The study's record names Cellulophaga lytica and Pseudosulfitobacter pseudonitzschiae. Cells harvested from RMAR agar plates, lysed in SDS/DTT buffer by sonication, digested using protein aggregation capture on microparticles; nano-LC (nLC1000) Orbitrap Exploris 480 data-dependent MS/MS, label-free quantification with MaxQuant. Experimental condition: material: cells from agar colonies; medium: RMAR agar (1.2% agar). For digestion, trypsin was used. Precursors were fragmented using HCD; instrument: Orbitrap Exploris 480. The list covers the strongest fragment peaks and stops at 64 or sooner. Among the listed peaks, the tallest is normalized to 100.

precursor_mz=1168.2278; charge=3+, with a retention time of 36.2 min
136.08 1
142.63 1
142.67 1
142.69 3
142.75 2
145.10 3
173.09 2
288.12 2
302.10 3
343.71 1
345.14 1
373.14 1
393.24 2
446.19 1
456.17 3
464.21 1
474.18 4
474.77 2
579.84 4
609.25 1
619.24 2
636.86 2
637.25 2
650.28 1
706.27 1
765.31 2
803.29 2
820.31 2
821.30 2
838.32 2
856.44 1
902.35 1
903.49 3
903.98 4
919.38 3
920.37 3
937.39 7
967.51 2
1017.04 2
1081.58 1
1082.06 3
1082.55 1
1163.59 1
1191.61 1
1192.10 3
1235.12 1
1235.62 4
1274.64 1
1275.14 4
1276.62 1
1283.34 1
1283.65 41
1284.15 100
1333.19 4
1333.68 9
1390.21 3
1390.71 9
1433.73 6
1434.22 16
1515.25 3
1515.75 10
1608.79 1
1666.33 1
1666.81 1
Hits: {"TADGEYSNVPSGYEVQGSNFQNPLYVLQNRR": "very high, 99%"}
Mods: none
Chemical formula: C152H228N44O52
Monoisotopic mass: 3501.6549 Da
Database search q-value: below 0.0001
From protein: TonB-dependent receptor plug (Celly_2141, F0REY7)
Position in protein: 416-446
Taxon: Cellulophaga lytica
Residues whose order the peaks leave open: T1-A2, G12-E14, Q16-Q21, P23-L24, L27-R31
Peaks accounted for:
136.08: imm Y
145.10: a2
173.09: b2
288.12: b3
302.10: int DGE
343.71: y5^2
345.14: b4
373.14: int ADGE
393.24: y6^2
446.19: a5
456.17: b5-H2O
464.21: int YSNV
474.18: b5
474.77: y7^2
579.84: y9^2
609.25: a6
619.24: b6-H2O
636.86: y10^2
637.25: b6
706.27: b7-H2O
820.31: b8-H2O
821.30: b8-NH3
838.32: b8
919.38: b9-H2O
920.37: b9-NH3
937.39: b9
967.51: y16^2
1017.04: y17^2
1191.61: y20^2
1192.10: y20^2 isotope
1235.12: y21^2
1274.64: y22-H2O^2
1275.14: y22-NH3^2
1283.65: y22^2
1284.15: y22^2 isotope
1333.19: y23^2
1333.68: y23^2 isotope
1390.21: y24^2
1390.71: y24^2 isotope
1433.73: y25^2
1434.22: y25^2 isotope
1515.25: y26^2